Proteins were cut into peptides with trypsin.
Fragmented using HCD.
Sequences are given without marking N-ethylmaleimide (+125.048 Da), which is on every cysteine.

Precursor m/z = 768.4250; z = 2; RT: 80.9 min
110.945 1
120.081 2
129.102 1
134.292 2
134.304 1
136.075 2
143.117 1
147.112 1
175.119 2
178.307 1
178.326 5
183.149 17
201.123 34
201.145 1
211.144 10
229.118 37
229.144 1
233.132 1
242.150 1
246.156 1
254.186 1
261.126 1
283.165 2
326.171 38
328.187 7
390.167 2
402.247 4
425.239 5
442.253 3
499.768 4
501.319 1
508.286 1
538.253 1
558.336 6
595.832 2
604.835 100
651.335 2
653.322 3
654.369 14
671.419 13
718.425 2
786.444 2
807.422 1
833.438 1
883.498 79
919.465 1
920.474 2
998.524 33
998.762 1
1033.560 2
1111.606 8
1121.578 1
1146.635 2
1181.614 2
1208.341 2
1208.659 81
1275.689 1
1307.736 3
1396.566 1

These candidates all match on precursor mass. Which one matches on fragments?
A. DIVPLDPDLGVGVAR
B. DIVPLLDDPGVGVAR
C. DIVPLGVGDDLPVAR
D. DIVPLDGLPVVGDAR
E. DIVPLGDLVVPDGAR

A
Matched fragment ions of the b and y series: 19 for A, 15 for B, 12 for C, 14 for D and 12 for E.

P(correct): 0.99
Annotated peaks:
ion	m/z
y1 +R	175.12
y2 +A	246.16
y4 +GV	402.25
y5 +V	501.32
y6 +G	558.34
y7 +L	671.42
y8 +D	786.44
y9 +P	883.50
y9++	442.25
y10 +D	998.52
y10++	499.77
y11 +L	1111.61
y12 +P	1208.66
y12++	604.84
y13 +V	1307.74
y13++	654.37
b2 +DI	229.12
b3 +V	328.19
b4 +P	425.24
y12-H2O++	595.83
a2	201.12
int(PL-CO)	183.15
int(PL)	211.14
int(PLD)	326.17
int(PLDPD)	538.25
int(PLDPDL)	651.34